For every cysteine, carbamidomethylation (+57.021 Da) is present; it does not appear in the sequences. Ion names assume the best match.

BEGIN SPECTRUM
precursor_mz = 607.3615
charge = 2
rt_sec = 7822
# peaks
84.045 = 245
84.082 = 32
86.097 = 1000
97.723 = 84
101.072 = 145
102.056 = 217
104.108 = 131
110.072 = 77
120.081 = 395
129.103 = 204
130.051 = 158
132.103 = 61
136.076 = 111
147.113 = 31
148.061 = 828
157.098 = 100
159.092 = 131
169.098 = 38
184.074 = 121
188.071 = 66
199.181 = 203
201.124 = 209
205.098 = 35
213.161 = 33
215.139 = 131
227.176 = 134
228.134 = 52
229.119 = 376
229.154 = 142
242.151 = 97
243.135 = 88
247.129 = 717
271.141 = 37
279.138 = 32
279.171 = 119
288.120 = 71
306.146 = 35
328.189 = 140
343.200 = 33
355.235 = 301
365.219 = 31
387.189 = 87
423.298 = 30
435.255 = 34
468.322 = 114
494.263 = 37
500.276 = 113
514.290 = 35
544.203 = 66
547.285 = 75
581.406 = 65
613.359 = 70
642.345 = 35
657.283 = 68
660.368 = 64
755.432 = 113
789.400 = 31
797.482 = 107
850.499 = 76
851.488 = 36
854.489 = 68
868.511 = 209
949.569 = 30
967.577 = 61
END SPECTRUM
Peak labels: {"y1+": 148.061, "y2+": 247.129, "b2+": 227.176, "b3+": 355.235, "b4+": 468.322, "b5+": 581.406, "b7+": 797.482, "b8+": 868.511, "b9+": 967.577, "y1-H2O+": 130.051, "y2-H2O+": 229.119, "y3-H2O+": 328.189, "b8-H2O+": 850.499, "b8-NH3+": 851.488, "b9-H2O+": 949.569, "a2+": 199.181, "int(LT)": 215.139, "int(LQ)": 242.151, "int(TDA)": 288.120, "int(TDAV)": 387.189, "imm E-H2O": 84.045, "imm L/I": 86.097, "imm Q": 101.072, "imm E": 102.056}
First choice: LLQILTDAVVE (0.99)
Molecular formula: C55H96N12O18
Calculated monoisotopic mass: 1212.6966 Da
Explained intensity: 63%
Precursor neutral mass: 1212.708 Da
Peptide ends: one end was not made by the enzyme
Order not fixed by the main ion series: T6-D7

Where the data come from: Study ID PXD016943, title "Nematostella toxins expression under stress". Sample source (organism): Nematostella vectensis. Sample details: material: whole polyps (3 females pooled); strain: North Carolina population; treatment: control (20 °C, normal conditions). Proteins were proteolysed with trypsin. The mass spectrometer used was Q Exactive, with HCD as the fragmentation method.